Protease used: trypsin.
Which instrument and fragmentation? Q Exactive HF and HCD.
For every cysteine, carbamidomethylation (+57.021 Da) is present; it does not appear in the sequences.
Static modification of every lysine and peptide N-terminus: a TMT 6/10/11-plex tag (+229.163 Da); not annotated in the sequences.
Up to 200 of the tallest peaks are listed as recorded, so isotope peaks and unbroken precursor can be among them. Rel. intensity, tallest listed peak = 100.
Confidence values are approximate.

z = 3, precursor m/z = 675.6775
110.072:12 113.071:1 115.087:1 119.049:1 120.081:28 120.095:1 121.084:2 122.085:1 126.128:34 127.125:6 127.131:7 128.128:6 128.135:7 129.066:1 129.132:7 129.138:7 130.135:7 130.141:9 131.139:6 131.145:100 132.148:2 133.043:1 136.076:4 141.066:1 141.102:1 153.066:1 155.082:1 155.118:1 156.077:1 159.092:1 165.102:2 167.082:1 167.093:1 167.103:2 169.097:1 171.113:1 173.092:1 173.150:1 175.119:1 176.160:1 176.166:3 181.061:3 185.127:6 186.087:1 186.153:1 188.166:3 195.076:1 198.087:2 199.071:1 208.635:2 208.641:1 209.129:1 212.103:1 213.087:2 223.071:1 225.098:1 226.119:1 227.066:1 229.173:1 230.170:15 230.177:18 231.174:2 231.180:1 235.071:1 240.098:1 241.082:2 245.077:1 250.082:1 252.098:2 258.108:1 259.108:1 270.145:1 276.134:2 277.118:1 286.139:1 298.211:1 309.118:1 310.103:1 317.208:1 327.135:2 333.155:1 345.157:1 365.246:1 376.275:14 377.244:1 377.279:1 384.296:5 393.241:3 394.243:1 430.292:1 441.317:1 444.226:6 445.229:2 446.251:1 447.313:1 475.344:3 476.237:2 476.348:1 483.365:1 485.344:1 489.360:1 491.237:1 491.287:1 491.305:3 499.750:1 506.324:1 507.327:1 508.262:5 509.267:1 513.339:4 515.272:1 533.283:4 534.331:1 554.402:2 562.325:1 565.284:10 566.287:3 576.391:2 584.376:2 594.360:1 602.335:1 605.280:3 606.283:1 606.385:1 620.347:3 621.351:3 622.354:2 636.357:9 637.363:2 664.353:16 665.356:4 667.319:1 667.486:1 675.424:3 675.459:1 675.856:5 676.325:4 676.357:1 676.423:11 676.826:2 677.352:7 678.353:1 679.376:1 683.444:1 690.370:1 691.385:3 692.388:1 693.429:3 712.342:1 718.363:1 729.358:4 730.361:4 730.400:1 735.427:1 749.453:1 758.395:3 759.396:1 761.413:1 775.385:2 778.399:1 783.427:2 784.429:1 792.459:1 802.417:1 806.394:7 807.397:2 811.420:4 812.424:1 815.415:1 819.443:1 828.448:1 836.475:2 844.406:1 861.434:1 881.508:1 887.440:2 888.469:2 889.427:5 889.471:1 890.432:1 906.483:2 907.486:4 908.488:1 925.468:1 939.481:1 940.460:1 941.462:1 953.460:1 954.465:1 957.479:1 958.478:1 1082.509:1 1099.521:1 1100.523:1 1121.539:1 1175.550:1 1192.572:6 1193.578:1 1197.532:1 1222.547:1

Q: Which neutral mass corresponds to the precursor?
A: Take the m/z, subtract 1.00728, multiply what remains by 3, and you get 2024.011 Da.

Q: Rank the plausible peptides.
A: MDEIGNHYTEMVK
Estimated probability: 99%
Runners-up: none in contention

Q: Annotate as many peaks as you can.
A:
ion	m/z
imm(H)	110.072
reporter	126.128
reporter	127.125
reporter	127.131
reporter	128.128
reporter	128.135
reporter	129.132
reporter	129.138
reporter	130.135
reporter	130.141
reporter	131.139
reporter	131.145
reporter M+1	132.148
imm(Y)	136.076
cleaved tag	230.170
cleaved tag M+1	231.174
y1	376.275
y1 M+1	377.279
y2	475.344
b2	476.237
y2 M+1	476.348
b3	605.280
b3 M+1	606.283
y3	606.385
a4	690.370
b4	718.363
y4	735.427
b5	775.385
y5-NH3	819.443
y5	836.475
a6	861.434
b6	889.427
b6 M+1	890.432

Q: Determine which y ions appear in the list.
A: y1, y2, y3, y4 and y5.

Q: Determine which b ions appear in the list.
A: b2, b3, b4, b5 and b6.